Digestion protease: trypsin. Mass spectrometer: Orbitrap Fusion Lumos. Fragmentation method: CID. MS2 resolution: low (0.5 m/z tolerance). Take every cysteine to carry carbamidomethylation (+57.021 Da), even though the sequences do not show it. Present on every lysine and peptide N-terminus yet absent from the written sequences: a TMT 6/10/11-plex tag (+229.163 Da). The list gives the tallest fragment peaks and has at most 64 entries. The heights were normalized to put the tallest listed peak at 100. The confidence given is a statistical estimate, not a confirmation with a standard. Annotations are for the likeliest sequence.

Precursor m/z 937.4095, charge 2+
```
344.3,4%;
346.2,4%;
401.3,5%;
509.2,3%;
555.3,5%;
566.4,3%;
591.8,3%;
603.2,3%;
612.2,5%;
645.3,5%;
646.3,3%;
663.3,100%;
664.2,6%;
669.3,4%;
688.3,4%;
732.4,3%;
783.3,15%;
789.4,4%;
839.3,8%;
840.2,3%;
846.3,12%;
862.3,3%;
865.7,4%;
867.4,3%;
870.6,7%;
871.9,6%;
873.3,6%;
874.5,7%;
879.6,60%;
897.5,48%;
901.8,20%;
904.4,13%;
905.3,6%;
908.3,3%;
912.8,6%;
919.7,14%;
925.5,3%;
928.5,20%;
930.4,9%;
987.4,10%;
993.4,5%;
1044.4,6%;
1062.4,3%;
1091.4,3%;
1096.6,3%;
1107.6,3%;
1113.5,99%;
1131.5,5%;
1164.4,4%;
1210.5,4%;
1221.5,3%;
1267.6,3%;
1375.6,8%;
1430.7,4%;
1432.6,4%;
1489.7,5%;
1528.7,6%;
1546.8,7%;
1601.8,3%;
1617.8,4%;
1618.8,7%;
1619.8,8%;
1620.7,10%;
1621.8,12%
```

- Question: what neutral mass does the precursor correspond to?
  First m/z − 1.00728, then × 2: 1872.804 Da.

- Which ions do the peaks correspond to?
  346.2 → y4
509.2 → y5
566.4 → y6
663.3 → y7
1091.4 → y11
603.2 → y12^2+
344.3 → b2
401.3 → b3
555.3 → b5
612.2 → b6
669.3 → b7
783.3 → b8
930.4 → b9
987.4 → b10
1044.4 → b11
1528.7 → b15
645.3 → y7-18
732.4 → y8-98
789.4 → y9-98
846.3 → y10-98
993.4 → y11-98
1107.6 → y12-98
1164.4 → y13-98
1221.5 → y14-98
1375.6 → y16-98
688.3 → y16-98^2+
1432.6 → y17-98
1489.7 → y18-98
1113.5 → b12-98
1210.5 → b13-98
1267.6 → b14-98
1430.7 → b15-98
1601.8 → b18-98
928.5 → precursor-18^2+
664.2 → y7 13C

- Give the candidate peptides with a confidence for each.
  GGGPGGGNFGGS[Phospho]PGYGGGR
P(correct): 99%

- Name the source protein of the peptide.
  Heterogeneous nuclear ribonucleoproteins A2/B1 (HNRNPA2B1, P22626), residues 248 to 266.

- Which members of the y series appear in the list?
  y4, y5, y6, y7, y11 and y12.